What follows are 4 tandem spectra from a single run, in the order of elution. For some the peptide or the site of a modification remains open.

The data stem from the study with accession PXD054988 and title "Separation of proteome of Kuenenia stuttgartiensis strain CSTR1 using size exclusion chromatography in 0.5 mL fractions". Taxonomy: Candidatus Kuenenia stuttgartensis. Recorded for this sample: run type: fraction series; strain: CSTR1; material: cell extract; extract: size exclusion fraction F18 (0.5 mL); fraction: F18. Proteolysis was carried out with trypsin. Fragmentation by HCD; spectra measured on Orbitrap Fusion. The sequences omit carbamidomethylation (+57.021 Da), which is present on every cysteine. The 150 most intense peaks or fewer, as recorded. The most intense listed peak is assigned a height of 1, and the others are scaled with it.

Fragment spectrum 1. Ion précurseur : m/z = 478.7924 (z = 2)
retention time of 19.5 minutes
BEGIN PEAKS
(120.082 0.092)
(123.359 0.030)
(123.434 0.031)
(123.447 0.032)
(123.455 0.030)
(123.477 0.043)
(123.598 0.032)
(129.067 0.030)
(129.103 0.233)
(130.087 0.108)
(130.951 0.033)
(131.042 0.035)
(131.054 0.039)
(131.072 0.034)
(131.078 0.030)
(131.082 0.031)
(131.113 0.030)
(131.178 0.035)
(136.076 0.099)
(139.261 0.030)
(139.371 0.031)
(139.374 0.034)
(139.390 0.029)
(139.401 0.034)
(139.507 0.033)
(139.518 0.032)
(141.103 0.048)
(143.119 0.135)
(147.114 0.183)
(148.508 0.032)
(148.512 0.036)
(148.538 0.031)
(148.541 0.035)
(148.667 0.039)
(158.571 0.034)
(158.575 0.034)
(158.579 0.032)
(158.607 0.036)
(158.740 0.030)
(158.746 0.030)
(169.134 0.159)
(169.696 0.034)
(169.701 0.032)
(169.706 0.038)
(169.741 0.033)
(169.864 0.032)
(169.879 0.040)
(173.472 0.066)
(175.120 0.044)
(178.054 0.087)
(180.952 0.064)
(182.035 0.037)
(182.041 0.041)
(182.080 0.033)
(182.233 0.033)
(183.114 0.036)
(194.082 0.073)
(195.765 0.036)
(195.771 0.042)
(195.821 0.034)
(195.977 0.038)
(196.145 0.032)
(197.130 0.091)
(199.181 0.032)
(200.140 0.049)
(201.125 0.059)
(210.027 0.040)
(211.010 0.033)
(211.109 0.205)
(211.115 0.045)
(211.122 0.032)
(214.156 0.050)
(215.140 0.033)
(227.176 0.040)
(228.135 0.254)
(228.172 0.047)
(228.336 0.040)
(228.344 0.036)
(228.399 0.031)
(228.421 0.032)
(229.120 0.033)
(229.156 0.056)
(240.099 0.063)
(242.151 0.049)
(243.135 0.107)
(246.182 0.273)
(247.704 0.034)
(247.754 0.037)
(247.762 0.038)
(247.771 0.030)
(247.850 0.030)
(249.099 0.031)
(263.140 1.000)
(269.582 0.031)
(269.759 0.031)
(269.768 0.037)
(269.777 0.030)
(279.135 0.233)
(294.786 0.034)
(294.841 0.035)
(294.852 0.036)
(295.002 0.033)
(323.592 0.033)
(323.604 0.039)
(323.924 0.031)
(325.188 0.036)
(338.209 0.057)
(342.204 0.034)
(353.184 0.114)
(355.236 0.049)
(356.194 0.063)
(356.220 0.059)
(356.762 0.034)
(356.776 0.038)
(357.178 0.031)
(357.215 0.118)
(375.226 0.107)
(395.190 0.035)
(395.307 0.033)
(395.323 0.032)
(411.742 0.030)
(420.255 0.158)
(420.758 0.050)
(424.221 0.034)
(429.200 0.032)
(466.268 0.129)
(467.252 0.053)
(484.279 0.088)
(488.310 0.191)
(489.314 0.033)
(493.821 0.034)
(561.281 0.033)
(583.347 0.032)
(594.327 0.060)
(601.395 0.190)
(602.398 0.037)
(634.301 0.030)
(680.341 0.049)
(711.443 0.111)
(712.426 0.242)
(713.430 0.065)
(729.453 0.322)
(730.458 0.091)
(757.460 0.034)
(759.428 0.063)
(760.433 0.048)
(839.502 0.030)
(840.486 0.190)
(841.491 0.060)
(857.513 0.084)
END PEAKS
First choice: VQQLLEVK, probability 99%
PTMs: none | Precursor error: +0.0 ppm | Source protein: D-alanine--D-alanine ligase (ddlA, Q1Q6C5) | Organism: Kuenenia stuttgartiensis | Precursor neutral mass: 955.570 Da | Residues whose order the peaks leave open: none
Explained peaks:
- 729.453: y6
- 246.182: y2
- 228.135: b2
- 712.426: y6-NH3
- 129.103: y1-H2O
- 211.109: b2-NH3
- 488.310: y4
- 840.486: y7-NH3
- 601.395: y5
- 147.114: y1
- 420.255: y7-H2O++
- 357.215: y3-H2O
- 711.443: y6-H2O
- 130.087: y1-NH3
- 375.226: y3
- 730.458: y6 isotope
- 484.279: int. QLLE
- 857.513: y7
- 713.430: y6-NH3 isotope
- 356.194: b3
- 841.491: y7-NH3 isotope
- 356.220: int. LLE
- 338.209: int. LLE-H2O
- 229.156: y2-NH3
- 420.758: y7-H2O++ isotope
- 200.140: a2
- 355.236: int. QLL
- 228.172: y2-H2O
- 602.398: y5 isotope
- 342.204: int. LEV
- 489.314: y4 isotope
- 839.502: y7-H2O

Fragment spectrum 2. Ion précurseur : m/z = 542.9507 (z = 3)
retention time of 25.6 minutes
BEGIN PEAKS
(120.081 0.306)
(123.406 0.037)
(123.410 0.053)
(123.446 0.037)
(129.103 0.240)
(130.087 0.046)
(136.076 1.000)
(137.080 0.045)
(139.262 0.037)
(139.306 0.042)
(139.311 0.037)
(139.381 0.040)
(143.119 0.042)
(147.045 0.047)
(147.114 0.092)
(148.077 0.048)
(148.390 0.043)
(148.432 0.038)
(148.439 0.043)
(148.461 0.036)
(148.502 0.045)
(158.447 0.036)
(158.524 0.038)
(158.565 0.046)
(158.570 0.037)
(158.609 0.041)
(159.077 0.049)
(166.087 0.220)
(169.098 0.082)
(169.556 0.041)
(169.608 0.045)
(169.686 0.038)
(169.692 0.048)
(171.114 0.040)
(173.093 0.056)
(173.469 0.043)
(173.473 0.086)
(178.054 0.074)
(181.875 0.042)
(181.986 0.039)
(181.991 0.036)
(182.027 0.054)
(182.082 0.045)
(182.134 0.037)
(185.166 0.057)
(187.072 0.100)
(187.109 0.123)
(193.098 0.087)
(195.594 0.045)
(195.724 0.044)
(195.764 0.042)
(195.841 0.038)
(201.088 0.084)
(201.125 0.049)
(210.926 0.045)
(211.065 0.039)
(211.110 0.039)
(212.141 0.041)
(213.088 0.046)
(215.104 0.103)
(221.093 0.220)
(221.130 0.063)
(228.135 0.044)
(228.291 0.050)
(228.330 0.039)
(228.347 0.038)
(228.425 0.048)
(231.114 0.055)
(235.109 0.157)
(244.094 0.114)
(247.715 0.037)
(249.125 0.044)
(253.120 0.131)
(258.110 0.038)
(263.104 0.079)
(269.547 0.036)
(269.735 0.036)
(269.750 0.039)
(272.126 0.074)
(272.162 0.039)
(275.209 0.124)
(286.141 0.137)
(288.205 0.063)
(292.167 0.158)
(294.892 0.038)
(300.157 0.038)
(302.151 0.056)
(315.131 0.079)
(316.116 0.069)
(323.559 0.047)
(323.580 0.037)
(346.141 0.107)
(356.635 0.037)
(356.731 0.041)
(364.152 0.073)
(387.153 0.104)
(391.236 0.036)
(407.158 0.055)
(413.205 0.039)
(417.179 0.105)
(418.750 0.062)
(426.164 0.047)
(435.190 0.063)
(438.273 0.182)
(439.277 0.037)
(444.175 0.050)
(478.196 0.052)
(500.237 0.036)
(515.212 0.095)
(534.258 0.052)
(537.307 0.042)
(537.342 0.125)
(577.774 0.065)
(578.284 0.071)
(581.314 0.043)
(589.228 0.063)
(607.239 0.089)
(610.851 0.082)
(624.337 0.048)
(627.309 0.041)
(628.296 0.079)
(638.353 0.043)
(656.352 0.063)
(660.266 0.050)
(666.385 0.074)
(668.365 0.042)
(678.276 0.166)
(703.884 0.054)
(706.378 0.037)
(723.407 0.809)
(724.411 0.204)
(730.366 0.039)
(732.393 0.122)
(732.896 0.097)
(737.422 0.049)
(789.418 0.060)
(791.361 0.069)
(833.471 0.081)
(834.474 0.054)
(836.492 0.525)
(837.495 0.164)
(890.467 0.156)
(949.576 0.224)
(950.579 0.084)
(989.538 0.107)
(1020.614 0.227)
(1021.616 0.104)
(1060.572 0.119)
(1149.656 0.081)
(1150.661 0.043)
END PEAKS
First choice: YGADAEALLGEVYKK, probability 99%
PTMs: none | Precursor error: +0.1 ppm | Precursor neutral mass: 1625.830 Da | Residues whose order the peaks leave open: none
Explained peaks:
- 136.076: imm Y
- 723.407: y6
- 836.492: y7
- 129.103: y1-H2O
- 1020.614: y9
- 949.576: y8
- 221.093: b2
- 724.411: y6 isotope
- 438.273: y3
- 678.276: b7
- 837.495: y7 isotope
- 292.167: int. YK
- 286.141: int. GEV
- 537.342: y4
- 275.209: y2
- 732.393: y14++
- 244.094: int. GAD
- 1021.616: y9 isotope
- 387.153: int. ADAE
- 187.072: int. AD
- 732.896: y14++ isotope
- 147.114: y1
- 607.239: b6
- 193.098: a2
- 950.579: y8 isotope
- 201.088: int. AE
- 610.851: y11++
- 1149.656: y10
- 315.131: int. GADA
- 666.385: y5
- 272.126: int. AEA
- 316.116: int. DAE
- 791.361: b8
- 589.228: b6-H2O
- 418.750: y7++
- 173.093: int. AE-CO
- 407.158: b4
- 703.884: y13++
- 478.196: b5
- 660.266: b7-H2O
- 159.077: int. AD-CO
- 130.087: y1-NH3
- 137.080: imm Y isotope
- 1150.661: y10 isotope
- 668.365: y12++
- 143.119: int. LG-CO
- 171.114: int. LG
- 300.157: int. LGE
- 258.110: int. ADA
- 439.277: y3 isotope
- 706.378: y6-NH3
- 391.236: int. VYK

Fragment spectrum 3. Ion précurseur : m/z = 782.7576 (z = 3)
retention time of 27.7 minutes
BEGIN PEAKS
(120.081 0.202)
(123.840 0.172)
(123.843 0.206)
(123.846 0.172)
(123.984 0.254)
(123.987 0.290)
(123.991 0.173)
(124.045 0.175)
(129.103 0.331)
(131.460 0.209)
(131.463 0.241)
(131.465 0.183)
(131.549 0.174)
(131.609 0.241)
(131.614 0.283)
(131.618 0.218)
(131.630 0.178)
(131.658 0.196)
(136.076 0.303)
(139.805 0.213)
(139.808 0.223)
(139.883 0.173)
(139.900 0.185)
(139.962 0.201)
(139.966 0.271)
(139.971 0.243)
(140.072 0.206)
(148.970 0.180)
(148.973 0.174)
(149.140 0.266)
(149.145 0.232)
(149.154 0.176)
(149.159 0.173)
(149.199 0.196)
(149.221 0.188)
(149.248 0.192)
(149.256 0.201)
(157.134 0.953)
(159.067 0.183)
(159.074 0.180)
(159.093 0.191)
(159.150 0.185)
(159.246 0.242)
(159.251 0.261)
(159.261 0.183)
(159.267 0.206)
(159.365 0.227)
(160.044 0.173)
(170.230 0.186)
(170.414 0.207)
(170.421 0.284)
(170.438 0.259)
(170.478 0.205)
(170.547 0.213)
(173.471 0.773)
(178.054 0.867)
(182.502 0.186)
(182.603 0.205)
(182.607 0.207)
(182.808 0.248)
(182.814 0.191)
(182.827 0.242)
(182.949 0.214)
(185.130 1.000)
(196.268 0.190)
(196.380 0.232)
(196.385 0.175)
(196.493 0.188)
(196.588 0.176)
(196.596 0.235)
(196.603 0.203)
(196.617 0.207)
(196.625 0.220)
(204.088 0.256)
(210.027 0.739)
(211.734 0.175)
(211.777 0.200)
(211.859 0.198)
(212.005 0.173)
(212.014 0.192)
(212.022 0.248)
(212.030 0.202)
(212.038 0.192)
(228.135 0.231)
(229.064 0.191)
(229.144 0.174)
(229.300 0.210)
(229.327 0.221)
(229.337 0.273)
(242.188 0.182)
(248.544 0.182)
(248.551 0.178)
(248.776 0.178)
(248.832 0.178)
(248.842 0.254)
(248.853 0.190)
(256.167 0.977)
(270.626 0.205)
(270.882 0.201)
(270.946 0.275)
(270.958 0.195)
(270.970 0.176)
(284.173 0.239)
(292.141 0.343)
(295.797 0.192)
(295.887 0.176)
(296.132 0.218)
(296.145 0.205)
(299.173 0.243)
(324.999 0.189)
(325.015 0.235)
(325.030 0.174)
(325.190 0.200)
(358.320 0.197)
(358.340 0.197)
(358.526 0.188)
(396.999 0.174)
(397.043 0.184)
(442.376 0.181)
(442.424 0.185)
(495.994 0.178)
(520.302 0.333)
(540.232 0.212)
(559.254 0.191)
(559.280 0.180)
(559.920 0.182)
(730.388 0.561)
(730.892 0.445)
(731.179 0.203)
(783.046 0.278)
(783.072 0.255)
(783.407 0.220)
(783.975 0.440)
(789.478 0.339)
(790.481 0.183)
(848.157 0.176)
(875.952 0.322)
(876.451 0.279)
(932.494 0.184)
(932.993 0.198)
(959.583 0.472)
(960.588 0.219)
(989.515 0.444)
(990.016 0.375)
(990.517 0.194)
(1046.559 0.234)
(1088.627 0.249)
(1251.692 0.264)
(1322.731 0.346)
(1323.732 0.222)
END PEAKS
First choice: ALAININNAEAYEGLGLVHVHK, probability 99%
PTMs: none | Precursor error: +0.8 ppm | Source protein: Similar to Tpr region of human peroxisomal targeting signal-1 receptor Pex5 (KsCSTR_11710, Q1PYD6) | Organism: Kuenenia stuttgartiensis | Precursor neutral mass: 2345.251 Da | Residues whose order the peaks leave open: A1-L2, N7-E10, G14-L15, G16-V18, H19-V20, H21-K22
Explained peaks:
- 185.130: b2
- 256.167: b3
- 157.134: a2
- 959.583: y9
- 989.515: y18++
- 990.016: y18++ isotope
- 1322.731: y12
- 789.478: y7
- 520.302: y4
- 129.103: y1-H2O
- 875.952: y16++
- 136.076: imm Y
- 876.451: y16++ isotope
- 1251.692: y11
- 1088.627: y10
- 299.173: int. AIN
- 284.173: y2
- 228.135: int. GLG
- 1323.732: y12 isotope
- 960.588: y9 isotope
- 932.993: y17++ isotope
- 990.517: y18++ 2nd isotope
- 932.494: y17++
- 790.481: y7 isotope

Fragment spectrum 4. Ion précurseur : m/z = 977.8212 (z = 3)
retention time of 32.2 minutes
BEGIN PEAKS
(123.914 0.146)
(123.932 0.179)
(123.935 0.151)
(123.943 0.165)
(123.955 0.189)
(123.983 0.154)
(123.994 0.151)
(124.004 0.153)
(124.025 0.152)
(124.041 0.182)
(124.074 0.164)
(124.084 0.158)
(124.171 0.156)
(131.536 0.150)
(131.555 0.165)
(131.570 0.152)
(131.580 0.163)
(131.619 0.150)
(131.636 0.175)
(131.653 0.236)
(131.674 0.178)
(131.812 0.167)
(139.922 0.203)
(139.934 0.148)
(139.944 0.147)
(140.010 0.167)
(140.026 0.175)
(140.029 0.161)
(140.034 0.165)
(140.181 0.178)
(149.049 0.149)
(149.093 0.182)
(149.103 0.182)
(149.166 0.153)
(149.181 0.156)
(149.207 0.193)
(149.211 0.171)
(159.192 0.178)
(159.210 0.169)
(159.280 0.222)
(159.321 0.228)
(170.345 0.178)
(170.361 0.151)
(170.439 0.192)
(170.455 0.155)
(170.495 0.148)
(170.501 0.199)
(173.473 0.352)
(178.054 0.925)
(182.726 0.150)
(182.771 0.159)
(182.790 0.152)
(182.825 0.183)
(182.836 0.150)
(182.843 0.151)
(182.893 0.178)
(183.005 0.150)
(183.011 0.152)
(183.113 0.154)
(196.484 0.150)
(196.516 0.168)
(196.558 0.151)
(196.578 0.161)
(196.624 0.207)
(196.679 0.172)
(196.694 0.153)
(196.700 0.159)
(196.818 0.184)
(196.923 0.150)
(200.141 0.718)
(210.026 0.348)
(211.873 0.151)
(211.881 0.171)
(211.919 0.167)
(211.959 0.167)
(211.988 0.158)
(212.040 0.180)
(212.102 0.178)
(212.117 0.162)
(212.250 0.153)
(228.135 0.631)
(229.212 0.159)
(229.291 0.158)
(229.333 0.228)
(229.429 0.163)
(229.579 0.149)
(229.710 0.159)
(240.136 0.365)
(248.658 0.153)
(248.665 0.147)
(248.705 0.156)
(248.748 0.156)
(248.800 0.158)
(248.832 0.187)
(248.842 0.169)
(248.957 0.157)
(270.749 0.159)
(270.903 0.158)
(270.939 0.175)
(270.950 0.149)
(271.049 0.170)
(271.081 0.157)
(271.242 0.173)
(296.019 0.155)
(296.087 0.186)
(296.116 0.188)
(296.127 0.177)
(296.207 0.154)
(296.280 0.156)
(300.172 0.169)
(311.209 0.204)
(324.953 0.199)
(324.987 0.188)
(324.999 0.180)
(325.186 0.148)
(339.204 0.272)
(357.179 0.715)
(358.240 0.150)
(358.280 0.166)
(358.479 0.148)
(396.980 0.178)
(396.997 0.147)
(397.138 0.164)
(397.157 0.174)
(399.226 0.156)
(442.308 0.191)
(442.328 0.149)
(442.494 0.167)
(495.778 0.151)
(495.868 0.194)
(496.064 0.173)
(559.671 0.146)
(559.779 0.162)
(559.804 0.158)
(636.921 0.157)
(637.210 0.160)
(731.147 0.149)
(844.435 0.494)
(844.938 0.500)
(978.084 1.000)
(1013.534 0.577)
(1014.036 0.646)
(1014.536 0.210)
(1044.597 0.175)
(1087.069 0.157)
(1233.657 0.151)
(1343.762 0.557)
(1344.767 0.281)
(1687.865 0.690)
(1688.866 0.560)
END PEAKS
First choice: NIEIECFPAAVPEDIKVNVSELEMGK, probability 60%
Precursor neutral mass: 2930.442 Da
Explained peaks:
- 200.141: a2
- 357.179: b3
- 1687.865: y15
- 1014.036: y19++ isotope
- 228.135: b2
- 1013.534: y19++
- 1688.866: y15 isotope
- 844.938: y15++ isotope
- 844.435: y15++
- 1014.536: y19++ 2nd isotope
- 1087.069: y20++
- 1233.657: y11